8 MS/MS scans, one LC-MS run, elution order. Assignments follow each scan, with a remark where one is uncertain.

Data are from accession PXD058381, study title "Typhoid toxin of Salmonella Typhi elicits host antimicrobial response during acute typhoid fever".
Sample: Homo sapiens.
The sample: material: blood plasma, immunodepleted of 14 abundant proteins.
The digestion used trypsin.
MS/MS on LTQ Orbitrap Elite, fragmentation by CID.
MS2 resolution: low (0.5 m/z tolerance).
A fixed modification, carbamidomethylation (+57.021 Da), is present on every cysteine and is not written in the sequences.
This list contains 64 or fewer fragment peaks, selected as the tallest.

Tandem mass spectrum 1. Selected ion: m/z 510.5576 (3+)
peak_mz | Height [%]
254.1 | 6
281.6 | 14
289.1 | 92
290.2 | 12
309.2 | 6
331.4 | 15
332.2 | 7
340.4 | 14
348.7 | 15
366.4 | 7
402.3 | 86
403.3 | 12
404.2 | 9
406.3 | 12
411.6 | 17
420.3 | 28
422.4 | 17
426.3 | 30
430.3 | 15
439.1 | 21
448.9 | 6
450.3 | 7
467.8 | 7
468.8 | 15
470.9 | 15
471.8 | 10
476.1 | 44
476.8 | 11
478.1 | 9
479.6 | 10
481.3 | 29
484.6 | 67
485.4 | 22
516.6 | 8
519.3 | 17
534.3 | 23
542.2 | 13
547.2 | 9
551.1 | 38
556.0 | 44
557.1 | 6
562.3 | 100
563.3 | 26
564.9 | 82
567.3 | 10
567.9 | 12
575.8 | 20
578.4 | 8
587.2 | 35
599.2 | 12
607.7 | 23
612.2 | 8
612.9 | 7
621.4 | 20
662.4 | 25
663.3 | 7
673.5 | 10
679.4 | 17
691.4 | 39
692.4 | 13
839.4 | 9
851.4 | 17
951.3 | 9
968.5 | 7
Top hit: KVEGDM[Oxidation]YESAN[Deamidated]NR
Conf.: 25%
Also possible: nothing close
Labelled peaks: y2 (289.1); y5 (562.3); y6 (691.4); y10++ (587.2); b7 (839.4); b7++ (420.3); b8 (968.5); b8++ (484.6); b11++ (621.4); y10-H2O++ (578.4); y5 M+1 (563.3); y6 M+1 (692.4)

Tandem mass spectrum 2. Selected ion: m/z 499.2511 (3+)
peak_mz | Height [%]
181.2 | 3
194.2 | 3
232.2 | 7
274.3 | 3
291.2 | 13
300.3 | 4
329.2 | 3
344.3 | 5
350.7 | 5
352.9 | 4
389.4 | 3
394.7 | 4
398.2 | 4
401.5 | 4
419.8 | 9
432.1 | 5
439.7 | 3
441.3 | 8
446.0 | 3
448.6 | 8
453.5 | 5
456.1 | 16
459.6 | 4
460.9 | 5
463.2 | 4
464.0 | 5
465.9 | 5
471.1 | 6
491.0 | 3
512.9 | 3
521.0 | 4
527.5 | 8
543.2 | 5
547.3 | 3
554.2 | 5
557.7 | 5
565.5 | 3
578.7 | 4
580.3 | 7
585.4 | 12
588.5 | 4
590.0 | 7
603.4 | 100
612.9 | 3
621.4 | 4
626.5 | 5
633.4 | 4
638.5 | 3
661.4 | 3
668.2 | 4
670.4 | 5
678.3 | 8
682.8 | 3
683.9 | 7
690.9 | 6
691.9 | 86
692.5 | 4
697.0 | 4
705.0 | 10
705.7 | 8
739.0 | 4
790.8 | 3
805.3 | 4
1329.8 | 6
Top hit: unknown

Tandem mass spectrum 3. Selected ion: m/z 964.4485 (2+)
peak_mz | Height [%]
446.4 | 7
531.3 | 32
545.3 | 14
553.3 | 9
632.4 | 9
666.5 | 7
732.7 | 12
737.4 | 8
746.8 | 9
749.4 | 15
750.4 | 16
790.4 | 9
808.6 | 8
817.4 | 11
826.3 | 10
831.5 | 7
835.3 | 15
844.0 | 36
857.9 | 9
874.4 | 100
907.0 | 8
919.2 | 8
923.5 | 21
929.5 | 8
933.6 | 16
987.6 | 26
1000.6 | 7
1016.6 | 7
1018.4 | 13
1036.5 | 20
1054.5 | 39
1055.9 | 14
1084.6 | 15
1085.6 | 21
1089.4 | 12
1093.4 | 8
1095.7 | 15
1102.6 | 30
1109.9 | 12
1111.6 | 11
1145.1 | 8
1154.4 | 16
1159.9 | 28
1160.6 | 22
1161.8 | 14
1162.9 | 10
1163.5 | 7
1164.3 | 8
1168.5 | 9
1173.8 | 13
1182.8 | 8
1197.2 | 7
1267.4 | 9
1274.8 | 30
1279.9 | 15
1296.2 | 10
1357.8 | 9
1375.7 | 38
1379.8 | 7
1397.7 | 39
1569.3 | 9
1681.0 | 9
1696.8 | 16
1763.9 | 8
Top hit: D[Dehydrated]GSPDVTTADIGANTPDATK
Conf.: 35%
Also possible: DGS[Dehydrated]PDVTTADIGANTPDATK (confidence 35%); DGSPD[Dehydrated]VTTADIGANTPDATK (confidence 15%)
Same sequence; the site is what is uncertain.
Labelled peaks for the leading candidate: y5 (531.3); y6 (632.4); y8 (817.4); y9 (874.4); y10 (987.6); y11 (1102.6); y13 (1274.8); y14 (1375.7); y17++ (844.0); b6 (553.3); b9 (826.3); b11 (1054.5); b12 (1111.6); b15 (1397.7); y11-H2O (1084.6); y11-NH3 (1085.6); y14-H2O (1357.8); y19-H2O++ (907.0); b8-H2O (737.4); b9-H2O (808.6); b10-H2O (923.5); b11-H2O (1036.5); b15-H2O (1379.8); b19-H2O (1763.9)

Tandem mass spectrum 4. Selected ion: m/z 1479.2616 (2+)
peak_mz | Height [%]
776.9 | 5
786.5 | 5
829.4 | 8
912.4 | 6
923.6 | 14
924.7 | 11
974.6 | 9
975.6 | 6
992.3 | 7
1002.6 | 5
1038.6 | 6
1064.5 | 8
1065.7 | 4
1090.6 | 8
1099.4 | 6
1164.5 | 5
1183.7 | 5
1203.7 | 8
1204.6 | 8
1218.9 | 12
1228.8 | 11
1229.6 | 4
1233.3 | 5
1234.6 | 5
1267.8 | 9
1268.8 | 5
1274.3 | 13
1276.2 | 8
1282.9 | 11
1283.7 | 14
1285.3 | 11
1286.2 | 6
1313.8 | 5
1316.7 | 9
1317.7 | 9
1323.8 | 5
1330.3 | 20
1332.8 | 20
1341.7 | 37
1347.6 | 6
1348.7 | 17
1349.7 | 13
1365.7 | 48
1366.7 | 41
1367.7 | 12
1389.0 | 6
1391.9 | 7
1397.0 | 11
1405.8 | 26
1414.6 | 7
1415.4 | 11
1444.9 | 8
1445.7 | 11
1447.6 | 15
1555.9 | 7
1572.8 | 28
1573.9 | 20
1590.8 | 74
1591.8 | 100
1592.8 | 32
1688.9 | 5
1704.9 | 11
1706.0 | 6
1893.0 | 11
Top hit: YLDKTEQWSTLPPETKDHAVDLIQK isolated at M+2
Conf.: 90%
Also possible: nothing close
Mods: none
Chemical formula: C133H207N33O43
Calculated mass: 2954.5026 Da
Bond coverage: 8 of 24
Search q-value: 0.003
Labelled peaks: y7 (786.5); y8 (923.6); y9 (1038.6); y11 (1267.8); y14 (1590.8); y21++ (1218.9); y22++ (1282.9); b8 (1064.5); b11 (1365.7); b14 (1688.9); y14-H2O (1572.8); b10-H2O (1234.6); b11-H2O (1347.6); b11-NH3 (1348.7); b12-H2O (1444.9); b12-NH3 (1445.7); y24++ or y12 (1397.0); y8 M+1 (924.7); y11 M+1 (1268.8); b11-NH3 M+1 (1349.7); b11 M+1 (1366.7); y14-H2O M+1 (1573.9)

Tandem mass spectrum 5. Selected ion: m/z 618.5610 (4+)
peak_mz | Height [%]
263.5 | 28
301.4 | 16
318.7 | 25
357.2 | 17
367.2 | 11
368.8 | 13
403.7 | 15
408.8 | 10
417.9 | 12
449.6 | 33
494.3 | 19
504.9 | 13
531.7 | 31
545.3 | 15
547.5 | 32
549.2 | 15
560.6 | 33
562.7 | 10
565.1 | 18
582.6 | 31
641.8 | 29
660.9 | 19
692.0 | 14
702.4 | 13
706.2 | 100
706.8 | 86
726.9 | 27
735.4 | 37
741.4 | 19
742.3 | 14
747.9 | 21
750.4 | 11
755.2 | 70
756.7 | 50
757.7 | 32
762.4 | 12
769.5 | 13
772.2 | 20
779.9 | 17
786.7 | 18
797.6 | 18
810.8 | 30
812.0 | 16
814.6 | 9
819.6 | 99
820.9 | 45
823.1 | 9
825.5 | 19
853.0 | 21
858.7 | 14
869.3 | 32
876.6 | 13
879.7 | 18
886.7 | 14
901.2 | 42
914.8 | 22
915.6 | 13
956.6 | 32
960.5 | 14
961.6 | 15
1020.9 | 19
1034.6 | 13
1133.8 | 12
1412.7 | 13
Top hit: [Formyl]-QLKEHAVEGDCDFQLLKLDGK
Conf.: 75%
Also possible: nothing close
Labelled peaks: y5 (560.6); y7 (786.7); y8 (914.8); y9++ (531.7); y13++ (755.2); y14++ (819.6); y15++ (869.3); b6 (735.4); b7++ (417.9); b12++ (706.2); b16++ (956.6); b17++ (1020.9); b19+++ (756.7); y7-NH3 (769.5); y8 M+1 (915.6)

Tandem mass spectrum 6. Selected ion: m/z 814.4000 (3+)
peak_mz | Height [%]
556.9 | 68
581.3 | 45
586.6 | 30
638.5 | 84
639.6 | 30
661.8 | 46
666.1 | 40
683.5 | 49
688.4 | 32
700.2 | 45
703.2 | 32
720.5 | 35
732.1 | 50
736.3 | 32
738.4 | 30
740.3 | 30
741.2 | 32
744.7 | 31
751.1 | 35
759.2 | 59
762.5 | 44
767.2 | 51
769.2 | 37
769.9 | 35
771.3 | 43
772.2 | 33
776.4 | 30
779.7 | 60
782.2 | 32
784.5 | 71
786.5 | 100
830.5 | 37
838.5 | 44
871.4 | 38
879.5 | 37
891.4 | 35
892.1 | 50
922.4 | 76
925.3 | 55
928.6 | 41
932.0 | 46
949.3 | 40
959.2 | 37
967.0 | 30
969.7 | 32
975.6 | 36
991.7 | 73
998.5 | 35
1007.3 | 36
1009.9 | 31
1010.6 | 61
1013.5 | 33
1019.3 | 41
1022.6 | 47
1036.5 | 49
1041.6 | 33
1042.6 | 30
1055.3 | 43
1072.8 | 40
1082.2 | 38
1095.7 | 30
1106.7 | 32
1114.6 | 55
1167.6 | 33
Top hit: [Formyl]-RLIDQYGTHYLQSGSLGGEYR
Conf.: 75%
Also possible: nothing close
Labelled peaks: y5 (581.3); y8 (838.5); y9 (925.3); y14++ (784.5); y19++ (1072.8); b8 (975.6); b10++ (638.5); b12++ (759.2); b9-NH3 (1095.7)

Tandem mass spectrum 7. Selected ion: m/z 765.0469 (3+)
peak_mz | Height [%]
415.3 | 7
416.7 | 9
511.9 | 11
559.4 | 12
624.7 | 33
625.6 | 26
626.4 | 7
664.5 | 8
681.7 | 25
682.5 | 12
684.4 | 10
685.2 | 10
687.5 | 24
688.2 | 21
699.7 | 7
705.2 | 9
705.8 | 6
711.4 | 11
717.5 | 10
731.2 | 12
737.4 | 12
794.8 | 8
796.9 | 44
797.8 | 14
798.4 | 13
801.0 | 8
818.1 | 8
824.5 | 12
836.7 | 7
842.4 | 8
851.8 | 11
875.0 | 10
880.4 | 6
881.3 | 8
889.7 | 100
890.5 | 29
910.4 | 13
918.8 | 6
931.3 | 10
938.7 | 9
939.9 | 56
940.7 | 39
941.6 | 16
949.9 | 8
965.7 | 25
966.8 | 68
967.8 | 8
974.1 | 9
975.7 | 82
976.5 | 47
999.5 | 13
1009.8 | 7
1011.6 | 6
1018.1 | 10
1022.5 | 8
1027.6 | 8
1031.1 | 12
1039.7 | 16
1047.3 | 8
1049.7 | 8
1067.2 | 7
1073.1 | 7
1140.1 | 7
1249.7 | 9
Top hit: SGAQATWTELPWPHEKVDGAL
Conf.: 99%
Also possible: nothing close
Mods: none
Chemical formula: C104H153N27O32
Calculated mass: 2292.1175 Da
Bond coverage: 10 of 20
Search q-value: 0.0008
Peptide ends: one end was not made by the enzyme
Labelled peaks: y7 (731.2); y9 (965.7); y11++ (624.7); y12++ (681.7); y14++ (796.9); y15++ (889.7); y16++ (939.9); y17++ (975.7); y18++ (1039.7); b5 (415.3); b16++ (910.4); y15-H2O++ (880.4); b7-H2O (684.4); b7-NH3 (685.2); b10-H2O (1027.6)

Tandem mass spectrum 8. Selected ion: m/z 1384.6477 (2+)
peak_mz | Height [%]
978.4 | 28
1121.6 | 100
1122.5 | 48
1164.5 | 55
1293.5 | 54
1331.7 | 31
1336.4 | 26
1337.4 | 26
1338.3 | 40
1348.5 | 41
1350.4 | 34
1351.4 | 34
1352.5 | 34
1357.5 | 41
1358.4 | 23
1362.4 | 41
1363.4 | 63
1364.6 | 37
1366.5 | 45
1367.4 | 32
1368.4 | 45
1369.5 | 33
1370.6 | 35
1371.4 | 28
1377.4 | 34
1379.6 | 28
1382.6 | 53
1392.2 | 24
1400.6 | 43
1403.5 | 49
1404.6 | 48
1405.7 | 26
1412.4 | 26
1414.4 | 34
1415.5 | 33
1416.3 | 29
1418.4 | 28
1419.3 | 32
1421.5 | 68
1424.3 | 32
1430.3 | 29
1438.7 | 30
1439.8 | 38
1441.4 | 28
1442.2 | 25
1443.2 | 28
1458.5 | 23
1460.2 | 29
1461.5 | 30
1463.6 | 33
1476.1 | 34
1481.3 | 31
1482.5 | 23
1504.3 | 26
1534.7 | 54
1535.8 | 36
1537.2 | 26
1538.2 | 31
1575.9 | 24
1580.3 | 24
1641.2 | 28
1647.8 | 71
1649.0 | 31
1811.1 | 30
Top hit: [Formyl]-VSVLCQENYLIQEGEEITCKDGR
Conf.: 15%
Also possible: VS[Formyl]VLCQENYLIQEGEEITCKDGR (confidence 10%)
Same sequence; the site is what is uncertain.
Labelled peaks for the leading candidate: y8 (978.4); y10 (1164.5); y11 (1293.5); y12 (1421.5); y13 (1534.7); y14 (1647.8); b9 (1121.6); b9 M+1 (1122.5); y13 M+1 (1535.8)